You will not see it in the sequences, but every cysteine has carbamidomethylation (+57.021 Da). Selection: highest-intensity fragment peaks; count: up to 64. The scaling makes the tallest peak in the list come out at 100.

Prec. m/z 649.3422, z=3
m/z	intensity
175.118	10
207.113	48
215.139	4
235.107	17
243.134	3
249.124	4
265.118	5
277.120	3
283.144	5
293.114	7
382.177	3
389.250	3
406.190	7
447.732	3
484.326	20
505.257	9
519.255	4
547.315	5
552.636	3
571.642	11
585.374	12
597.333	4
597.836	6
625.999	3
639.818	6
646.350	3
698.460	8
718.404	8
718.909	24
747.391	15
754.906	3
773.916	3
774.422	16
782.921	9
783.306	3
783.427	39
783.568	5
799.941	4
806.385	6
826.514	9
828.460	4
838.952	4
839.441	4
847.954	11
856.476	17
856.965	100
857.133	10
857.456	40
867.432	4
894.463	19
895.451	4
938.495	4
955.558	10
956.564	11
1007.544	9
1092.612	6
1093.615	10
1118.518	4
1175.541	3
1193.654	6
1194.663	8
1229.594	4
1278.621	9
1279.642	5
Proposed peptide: AYFEK(+114.04)THEQLTPLVR
Confidence in the match: 0.99
Formula: C88H136N24O26; Calculated mass: 1945.0058 Da; Protein match: Apolipoprotein A-II (Apoa2, P09813); Protein positions: 63-77
Peaks accounted for: y1 175.118 | a2 207.113 | b2 235.107 | b3 382.177 | y4 484.326 | int(FEK(+114.04)) 519.255 | y5 585.374 | y10²⁺ 597.333 | y10²⁺+i 597.836 | y6 698.460 | y11²⁺ 718.404 | y12-H2O²⁺ 773.916 | y12-NH3²⁺ 774.422 | y12²⁺ 782.921 | y7 826.514 | y13-NH3²⁺ 847.954 | y13²⁺ 856.476 | y8 955.558 | y8+i 956.564 | y9 1092.612 | y10 1193.654 | y10+i 1194.663

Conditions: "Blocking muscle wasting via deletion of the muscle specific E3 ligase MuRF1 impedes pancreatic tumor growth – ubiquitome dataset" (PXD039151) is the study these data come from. This one is from Mus musculus. Recorded for this sample: material: tibialis anterior muscle (pooled); extract: diGly (K-ε-GG) ubiquitin remnant peptide enrichment. Protease: trypsin. MS2 spectra: HCD, acquired on Orbitrap Fusion Lumos.